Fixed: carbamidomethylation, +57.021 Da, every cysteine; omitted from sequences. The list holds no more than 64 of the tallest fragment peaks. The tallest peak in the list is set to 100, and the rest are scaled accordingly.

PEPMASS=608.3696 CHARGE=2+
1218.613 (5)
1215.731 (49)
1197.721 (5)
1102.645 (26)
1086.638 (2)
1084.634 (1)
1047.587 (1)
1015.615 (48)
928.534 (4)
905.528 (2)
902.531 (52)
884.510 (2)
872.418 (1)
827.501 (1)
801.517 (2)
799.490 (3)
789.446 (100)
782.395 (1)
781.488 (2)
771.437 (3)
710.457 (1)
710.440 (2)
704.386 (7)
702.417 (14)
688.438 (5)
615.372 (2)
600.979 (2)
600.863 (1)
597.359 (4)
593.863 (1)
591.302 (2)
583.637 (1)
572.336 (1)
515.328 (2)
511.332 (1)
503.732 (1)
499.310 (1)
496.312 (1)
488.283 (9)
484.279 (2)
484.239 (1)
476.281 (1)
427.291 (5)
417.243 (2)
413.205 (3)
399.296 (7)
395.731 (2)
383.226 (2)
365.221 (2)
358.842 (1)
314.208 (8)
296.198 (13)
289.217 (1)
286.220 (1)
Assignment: ISLISK[+86.0368]AEIR
Match probability: 0.90
Chemical formula: C54H98N14O17
Bonds covered: 8 of 9
Stretches of unproven order: I9-R10
Labelled peaks: 417.243 [y3]; 488.283 [y4]; 702.417 [y5]; 789.446 [y6]; 902.531 [y7]; 1015.615 [y8]; 1102.645 [y9]; 314.208 [b3]; 427.291 [b4]; 799.490 [b7]; 928.534 [b8]; 771.437 [y6-18]; 499.310 [y8-18^2+]; 1084.634 [y9-18]; 296.198 [b3-18]; 496.312 [b5-18]; 710.440 [b6-18]; 781.488 [b7-18]; 399.296 [a4]; 1215.731 [p]

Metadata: Sample organism: Mus musculus. The sample: material: kidney. Proteins were cut into peptides with trypsin. The spectra were recorded on timsTOF Pro. Where isotope peaks gave a fragment's charge, it was converted to its singly charged m/z.